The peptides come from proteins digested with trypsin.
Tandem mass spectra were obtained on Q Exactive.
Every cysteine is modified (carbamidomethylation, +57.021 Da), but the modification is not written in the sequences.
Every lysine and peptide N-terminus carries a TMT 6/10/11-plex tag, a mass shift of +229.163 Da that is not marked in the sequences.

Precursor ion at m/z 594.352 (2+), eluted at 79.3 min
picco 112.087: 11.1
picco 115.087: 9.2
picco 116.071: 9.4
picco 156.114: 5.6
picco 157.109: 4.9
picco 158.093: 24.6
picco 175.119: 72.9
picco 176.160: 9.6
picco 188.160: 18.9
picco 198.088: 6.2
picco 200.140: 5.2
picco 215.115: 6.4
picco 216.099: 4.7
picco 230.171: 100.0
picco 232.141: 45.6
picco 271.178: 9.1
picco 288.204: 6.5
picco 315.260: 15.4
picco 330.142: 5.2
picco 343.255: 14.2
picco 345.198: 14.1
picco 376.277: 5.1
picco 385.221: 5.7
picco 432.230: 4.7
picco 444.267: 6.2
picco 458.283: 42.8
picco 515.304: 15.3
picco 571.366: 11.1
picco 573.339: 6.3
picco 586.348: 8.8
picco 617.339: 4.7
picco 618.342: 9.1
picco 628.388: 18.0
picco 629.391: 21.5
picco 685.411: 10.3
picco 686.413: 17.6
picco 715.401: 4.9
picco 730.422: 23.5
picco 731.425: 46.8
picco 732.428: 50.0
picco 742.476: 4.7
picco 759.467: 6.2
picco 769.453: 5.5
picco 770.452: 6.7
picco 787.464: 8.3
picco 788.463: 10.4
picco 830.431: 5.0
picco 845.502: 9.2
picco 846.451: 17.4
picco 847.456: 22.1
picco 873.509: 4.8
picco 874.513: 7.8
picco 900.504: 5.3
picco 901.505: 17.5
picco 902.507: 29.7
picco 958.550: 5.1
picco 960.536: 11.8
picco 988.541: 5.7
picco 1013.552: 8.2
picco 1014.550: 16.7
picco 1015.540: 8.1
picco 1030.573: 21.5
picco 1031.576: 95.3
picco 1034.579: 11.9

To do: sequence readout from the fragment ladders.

Charge 2+ and m/z 594.352 put the neutral mass of the precursor at 1186.689 Da.

Stepping through the y ions from the C-terminus, beginning from water plus a proton (19.018):
y1 175.119: +156.101 = R
y2 288.204: +113.085 = L/I
y? 617.339: +329.135 = an open gap
y? 730.422: +113.083 = L/I
From the end of the y ladder to the whole peptide (MH+): 457.27 = maybe D + L/I, or E + V, or M + P, after taking off the terminal +229.16; order not shown

Beginning at a proton (1.007), read the b ions from the N-terminus:
b1 343.255: +342.248 = L/I with the terminal +229.16
b2 458.283: +115.028 = D
b3 571.366: +113.083 = L/I
b4 628.388: +57.022 = G
b5 685.411: +57.023 = G
b7 900.504: +215.093 = maybe N + T, or Q + S; order not shown
The last b ion falls 269.18 short of MH+ minus water, which corresponds to maybe L/I + R; order not shown

Sequence with mass gaps: LDLGG(215.093 Da)LR. L stands for leucine or isoleucine, which have the same mass.

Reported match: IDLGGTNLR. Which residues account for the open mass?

215.093: TN, 215.091 by calculation
Peptide mass: 1186.687 Da (calculated).

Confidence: 0.99
Peak assignments: 230.171 -> intact tag, 175.119 -> y1, 458.283 -> b2, 158.093 -> y1-NH3, 730.422 -> y7, 628.388 -> b4, 315.260 -> a1, 343.255 -> b1, 571.366 -> b3, 112.087 -> imm. R-NH3, 685.411 -> b5, 271.178 -> y2-NH3, 288.204 -> y2, 198.088 -> int. GGT-H2O, 385.221 -> y3-NH3, 900.504 -> b7, 330.142 -> int. GGTN, 157.109 -> y1-H2O, 617.339 -> y6, 216.099 -> int. GGT